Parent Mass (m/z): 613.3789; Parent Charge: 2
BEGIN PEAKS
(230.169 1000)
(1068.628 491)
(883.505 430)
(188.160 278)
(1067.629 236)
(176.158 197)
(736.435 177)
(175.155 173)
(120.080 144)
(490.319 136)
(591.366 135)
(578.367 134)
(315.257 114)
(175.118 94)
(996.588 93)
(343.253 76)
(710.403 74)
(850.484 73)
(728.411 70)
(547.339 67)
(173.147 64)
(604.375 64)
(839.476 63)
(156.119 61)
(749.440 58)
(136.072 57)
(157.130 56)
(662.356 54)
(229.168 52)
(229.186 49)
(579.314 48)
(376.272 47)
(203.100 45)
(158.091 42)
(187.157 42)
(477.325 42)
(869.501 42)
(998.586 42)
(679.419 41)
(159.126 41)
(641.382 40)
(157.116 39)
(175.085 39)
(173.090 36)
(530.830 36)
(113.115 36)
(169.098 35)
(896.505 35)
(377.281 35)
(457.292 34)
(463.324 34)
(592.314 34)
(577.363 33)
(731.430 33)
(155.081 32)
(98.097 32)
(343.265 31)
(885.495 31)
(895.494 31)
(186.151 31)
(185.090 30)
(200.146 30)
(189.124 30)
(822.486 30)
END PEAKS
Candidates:
#1 (+229.16)-IFGTTTK(+229.16) - 0.99
Mods: a TMT 6/10/11-plex tag on the N-terminus and a TMT 6/10/11-plex tag on K7 | Molecular formula: C51[13C]8H98N10[15N]2O15 | Calculated monoisotopic mass: 1224.7484 Da | Precursor mass error: -4.2 ppm | Residues whose order the peaks leave open: none
Assigned peaks:
whole tag	230.17
y6	883.51
y5	736.44
F immonium	120.08
b2	490.32
y3	578.37
a1	315.26
b1	343.25
b6	850.48
b3	547.34
p-H2O^2	604.38
b5	749.44
y1	376.27
y2	477.33
y4	679.42
b5-H2O	731.43
a6	822.49

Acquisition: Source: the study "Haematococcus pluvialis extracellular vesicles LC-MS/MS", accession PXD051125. Sample conditions: organism: Haematococcus pluvialis; material: extracellular vesicles from culture medium; treatment: high light (350 µmol/m2/s) and sodium acetate (45 mM) stress; extract: exosome protein extraction kit, tryptic peptides; method: TMT labelling, HPLC fractionation, LC-MS/MS. Cleaved with trypsin.